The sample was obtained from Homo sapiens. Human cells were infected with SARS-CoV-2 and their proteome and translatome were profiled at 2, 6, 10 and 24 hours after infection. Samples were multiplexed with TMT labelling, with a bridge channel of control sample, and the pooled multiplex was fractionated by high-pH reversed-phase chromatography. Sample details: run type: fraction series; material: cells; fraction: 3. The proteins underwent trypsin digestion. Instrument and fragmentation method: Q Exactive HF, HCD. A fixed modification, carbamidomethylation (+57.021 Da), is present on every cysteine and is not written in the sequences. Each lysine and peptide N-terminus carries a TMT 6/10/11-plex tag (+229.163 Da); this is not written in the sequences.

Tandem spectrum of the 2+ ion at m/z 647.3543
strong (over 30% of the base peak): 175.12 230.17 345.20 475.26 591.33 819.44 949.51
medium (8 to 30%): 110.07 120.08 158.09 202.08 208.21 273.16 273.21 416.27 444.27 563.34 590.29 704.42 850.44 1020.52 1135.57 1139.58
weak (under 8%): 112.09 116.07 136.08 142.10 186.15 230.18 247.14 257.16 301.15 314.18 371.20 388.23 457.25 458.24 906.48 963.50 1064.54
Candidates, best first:
1. DVFIDSGGVR (0.99)
Mods: only the fixed ones
Elemental formula: C54[13C]4H93N14[15N]O18
Calculated monoisotopic mass: 1292.6928 Da
Error: +1.0 ppm
Protein match: Queuosine 5'-phosphate N-glycosylase/hydrolase (QNG1, Q5T6V5)
Location: 20-29
Neutral mass: 1292.694 Da
Order not fixed by the main ion series: none
Ions assigned:
- 112.09: imm R-NH3
- 120.08: imm F
- 158.09: y1-NH3
- 175.12: y1
- 202.08: int SGG
- 230.17: tag ion
- 247.14: int VF
- 257.16: y2-NH3
- 301.15: int SGGV
- 314.18: y3-NH3
- 345.20: b1
- 371.20: y4-NH3
- 388.23: y4
- 416.27: a2
- 444.27: b2
- 457.25: y5-H2O
- 458.24: y5-NH3
- 475.26: y5
- 563.34: a3
- 590.29: y6
- 591.33: b3
- 704.42: b4
- 819.44: b5
- 850.44: y8
- 906.48: b6
- 949.51: y9
- 963.50: b7
- 1020.52: b8